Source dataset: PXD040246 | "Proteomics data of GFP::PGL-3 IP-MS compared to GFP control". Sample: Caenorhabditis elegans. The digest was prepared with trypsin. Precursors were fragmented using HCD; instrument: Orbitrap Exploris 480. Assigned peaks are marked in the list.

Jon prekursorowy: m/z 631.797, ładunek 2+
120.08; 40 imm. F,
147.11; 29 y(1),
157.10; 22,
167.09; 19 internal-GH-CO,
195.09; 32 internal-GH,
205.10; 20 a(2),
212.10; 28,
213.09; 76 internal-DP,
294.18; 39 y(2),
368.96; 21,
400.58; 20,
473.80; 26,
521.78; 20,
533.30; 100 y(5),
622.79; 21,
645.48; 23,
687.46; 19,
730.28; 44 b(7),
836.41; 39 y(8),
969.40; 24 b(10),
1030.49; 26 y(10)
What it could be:
1. TMGHTSDPAAFK	probable
Mods: none
Chemical formula: C54H83N15O18S
Theoretical neutral mass: 1261.5761 Da
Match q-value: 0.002
Source protein: Probable protein disulfide-isomerase A4 (C14B9.2, P34329)
Location: 305-316
Taxon: Caenorhabditis elegans
Precursor neutral mass: 1261.579 Da